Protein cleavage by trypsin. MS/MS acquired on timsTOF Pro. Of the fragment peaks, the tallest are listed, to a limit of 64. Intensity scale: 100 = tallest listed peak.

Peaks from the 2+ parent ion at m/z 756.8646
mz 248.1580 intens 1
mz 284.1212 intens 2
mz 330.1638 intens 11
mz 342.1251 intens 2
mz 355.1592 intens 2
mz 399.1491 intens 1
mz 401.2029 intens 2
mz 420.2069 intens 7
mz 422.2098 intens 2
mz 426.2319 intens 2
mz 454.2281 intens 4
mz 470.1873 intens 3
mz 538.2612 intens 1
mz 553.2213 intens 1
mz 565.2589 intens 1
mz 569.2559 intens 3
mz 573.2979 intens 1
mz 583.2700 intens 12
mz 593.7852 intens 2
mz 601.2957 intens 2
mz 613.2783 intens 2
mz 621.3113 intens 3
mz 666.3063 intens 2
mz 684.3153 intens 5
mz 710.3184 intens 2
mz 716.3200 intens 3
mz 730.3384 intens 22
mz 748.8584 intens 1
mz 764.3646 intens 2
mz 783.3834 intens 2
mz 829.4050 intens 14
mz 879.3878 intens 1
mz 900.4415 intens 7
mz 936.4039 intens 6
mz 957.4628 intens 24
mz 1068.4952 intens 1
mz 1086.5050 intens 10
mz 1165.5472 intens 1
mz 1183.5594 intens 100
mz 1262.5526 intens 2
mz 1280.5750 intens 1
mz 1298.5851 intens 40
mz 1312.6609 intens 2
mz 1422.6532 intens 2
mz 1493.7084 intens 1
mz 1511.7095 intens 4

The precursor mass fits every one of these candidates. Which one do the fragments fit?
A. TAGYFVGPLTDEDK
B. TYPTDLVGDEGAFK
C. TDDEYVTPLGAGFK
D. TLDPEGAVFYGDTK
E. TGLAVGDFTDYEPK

Choice D, TLDPEGAVFYGDTK.

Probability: 0.99
Marked peaks:
y_2+	248.1580
internal-PEG	284.1212
b_3+	330.1638
internal-DPE	342.1251
internal-PEGA	355.1592
internal-DPEG	399.1491
y_4+	420.2069
internal-PEGAV	454.2281
y_5-H2O+	565.2589
y_5+	583.2700
internal-PEGAVF	601.2957
b_6+	613.2783
b_7-H2O+	666.3063
b_7+	684.3153
y_6+	730.3384
b_8+	783.3834
y_7+	829.4050
y_8+	900.4415
y_9+	957.4628
y_10-H2O+	1068.4952
y_10+	1086.5050
y_11-H2O+	1165.5472
y_11+	1183.5594
y_12-H2O+	1280.5750
y_12+	1298.5851